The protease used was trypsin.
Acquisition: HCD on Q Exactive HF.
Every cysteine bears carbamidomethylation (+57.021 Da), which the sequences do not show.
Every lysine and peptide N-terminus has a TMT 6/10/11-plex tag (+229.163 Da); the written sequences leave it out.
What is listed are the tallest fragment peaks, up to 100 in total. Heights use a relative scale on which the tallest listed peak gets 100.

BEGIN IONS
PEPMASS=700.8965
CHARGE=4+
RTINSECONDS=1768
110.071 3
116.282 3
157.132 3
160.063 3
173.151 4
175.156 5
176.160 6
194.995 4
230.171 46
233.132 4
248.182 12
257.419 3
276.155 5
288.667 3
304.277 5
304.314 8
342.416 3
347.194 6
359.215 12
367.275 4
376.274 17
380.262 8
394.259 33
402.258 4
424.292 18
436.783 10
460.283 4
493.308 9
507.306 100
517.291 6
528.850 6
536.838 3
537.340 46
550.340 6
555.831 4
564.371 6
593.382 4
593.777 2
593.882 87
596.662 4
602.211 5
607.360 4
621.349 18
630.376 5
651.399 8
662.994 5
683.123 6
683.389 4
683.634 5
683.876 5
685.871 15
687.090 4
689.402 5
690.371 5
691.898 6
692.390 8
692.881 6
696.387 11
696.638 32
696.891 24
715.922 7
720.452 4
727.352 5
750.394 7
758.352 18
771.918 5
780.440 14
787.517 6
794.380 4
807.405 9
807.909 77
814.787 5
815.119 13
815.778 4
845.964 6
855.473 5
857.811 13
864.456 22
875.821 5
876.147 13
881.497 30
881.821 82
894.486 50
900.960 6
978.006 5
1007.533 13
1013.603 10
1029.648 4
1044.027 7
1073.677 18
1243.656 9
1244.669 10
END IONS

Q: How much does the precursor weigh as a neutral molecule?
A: 2799.557 Da, i.e. (m/z − 1.00728) × 4.

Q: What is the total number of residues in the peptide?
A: Length: 16 residues.

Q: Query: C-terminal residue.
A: K (lysine).

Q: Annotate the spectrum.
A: 376.274 y1 +K; 367.275 y2^2 +K; 424.292 y3^2 +N; 1073.677 y5 +PE; 537.340 y5^2; 593.882 y6^2 +L; 651.399 y7^2 +D; 715.922 y8^2 +E; 780.440 y9^2 +E; 845.964 y10^2 +M; 894.486 y11^2 +P; 596.662 y11^3; 1007.533 y13^2 +PE; 814.787 y15^3 +AK; 359.215 b1 +E; 787.517 b3 +AK; 394.259 b3^2; 1013.603 b5 +PE; 507.306 b5^2; 555.831 b6^2 +P; 621.349 b7^2 +M; 685.871 b8^2 +E; 750.394 b9^2 +E; 807.909 b10^2 +D; 864.456 b11^2 +L; 771.918 y9-NH3^2; 402.258 a2; 696.387 parent-H2O^4; 696.638 parent-NH3^4; 602.211 PMEED internal; 230.171 whole tag; 696.891 parent-NH3^4 isotope

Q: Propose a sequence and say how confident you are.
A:
  EAKPEPMEEDLPENKK | 0.99